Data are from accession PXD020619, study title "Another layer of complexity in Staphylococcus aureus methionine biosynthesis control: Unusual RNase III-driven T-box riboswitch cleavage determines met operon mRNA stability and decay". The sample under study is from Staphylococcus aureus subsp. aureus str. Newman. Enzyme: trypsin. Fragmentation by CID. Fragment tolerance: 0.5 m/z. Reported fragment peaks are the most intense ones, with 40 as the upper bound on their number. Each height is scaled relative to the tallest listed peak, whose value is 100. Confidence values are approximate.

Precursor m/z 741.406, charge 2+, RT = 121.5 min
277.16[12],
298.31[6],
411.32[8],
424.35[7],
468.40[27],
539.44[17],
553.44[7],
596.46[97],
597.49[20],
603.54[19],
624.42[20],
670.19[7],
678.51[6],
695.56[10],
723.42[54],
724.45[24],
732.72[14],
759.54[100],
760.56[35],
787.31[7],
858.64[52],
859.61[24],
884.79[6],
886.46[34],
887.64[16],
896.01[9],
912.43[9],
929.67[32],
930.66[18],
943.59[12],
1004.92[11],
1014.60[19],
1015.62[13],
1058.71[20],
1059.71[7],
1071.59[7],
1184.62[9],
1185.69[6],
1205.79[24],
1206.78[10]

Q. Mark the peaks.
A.
759.54 y7
596.46 y6
723.42 b6
858.64 y8
760.56 y7 isotope
886.46 b7
929.67 y9
468.40 y4
1205.79 y11
859.61 y8 isotope
724.45 b6 isotope
624.42 b5
1058.71 y10
597.49 y6 isotope
603.54 y11^2+
1014.60 b9
930.66 y9 isotope
539.44 y5
887.64 b7 isotope
732.72 p-18^2+
1015.62 b9 isotope
277.16 b2
943.59 b8
1206.78 y11 isotope
1184.62 b11
411.32 y3
553.44 b4
1059.71 y10 isotope
1071.59 b10
424.35 b3
298.31 y2
1185.69 b11 isotope

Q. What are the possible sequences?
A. YLFEAVYGAGIIR[+10.0083] (confidence 99%)

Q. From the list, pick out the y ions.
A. y2, y3, y4, y5, y6, y7, y8, y9, y10 and y11.

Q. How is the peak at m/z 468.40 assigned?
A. What appears at m/z 468.40 is y4, namely the last 4 residues (GIIR), charge 1+.